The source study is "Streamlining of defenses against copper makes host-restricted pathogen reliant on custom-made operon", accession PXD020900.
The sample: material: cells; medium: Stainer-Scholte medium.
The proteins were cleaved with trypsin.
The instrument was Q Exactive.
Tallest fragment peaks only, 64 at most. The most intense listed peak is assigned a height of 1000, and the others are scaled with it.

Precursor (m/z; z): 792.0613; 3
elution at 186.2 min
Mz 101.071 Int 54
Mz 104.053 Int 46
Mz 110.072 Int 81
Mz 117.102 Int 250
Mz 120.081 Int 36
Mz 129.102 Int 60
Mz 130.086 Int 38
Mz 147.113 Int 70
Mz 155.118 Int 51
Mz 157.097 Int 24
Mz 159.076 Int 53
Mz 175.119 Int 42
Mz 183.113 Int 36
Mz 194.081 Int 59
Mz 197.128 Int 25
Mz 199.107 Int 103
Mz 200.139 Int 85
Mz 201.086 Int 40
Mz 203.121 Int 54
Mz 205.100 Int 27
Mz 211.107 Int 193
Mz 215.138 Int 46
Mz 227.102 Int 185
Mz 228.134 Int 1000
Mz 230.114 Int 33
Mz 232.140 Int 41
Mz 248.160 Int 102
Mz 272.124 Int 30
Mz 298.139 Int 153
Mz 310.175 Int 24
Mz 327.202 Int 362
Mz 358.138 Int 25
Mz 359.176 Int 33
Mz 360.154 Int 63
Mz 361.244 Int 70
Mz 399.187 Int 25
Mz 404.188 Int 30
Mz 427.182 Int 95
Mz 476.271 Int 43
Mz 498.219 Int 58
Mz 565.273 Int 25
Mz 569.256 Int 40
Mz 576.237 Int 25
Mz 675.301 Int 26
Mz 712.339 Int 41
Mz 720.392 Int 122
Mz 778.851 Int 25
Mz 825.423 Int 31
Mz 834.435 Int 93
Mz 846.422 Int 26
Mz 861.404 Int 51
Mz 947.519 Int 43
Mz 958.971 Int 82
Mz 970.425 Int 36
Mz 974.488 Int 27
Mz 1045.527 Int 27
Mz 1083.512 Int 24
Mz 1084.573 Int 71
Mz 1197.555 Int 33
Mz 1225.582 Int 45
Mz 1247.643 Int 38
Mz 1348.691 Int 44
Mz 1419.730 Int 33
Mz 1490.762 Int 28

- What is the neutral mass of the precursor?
  (m/z − 1.00728) × 3 = 2373.162 Da.

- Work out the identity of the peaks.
  b2 (228.13), b3 (327.20), b2-NH3 (211.11), internal-PE (227.10), internal-PEA (298.14), y6 (720.39), internal-PE-CO (199.11), y2 (248.16), internal-PEAE (427.18), y7 (834.44), a2 (200.14), y17^2 (958.97), imm H (110.07), y9 (1084.57), y1 (147.11), y3 (361.24), internal-PFD (360.15), y1-H2O (129.10), internal-PEAEA (498.22), imm Q (101.07), internal-LT (215.14), imm M (104.05), y11 (1348.69), y8 (947.52), y4 (476.27), internal-PEAEAA (569.26), internal-EA (201.09), y1-NH3 (130.09), y10 (1247.64), imm F (120.08), y12 (1419.73), internal-QVM (359.18), internal-AEA (272.12), y13 (1490.76), internal-LT-H2O (197.13), b3-NH3 (310.18)

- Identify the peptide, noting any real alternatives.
  VQVMPEAEAATYHINPFDLTK
Assignment confidence: 0.99
Other possibilities: none found
Likely co-fragmented peptide: TMSFAALSVVGDGDGR, 2+, precursor 791.88. Ions: y1 (175.12), y2 (232.14), y4 (404.19), y6 (576.24), y7 (675.30), y9 (861.40), y10 (974.49), y11 (1045.53)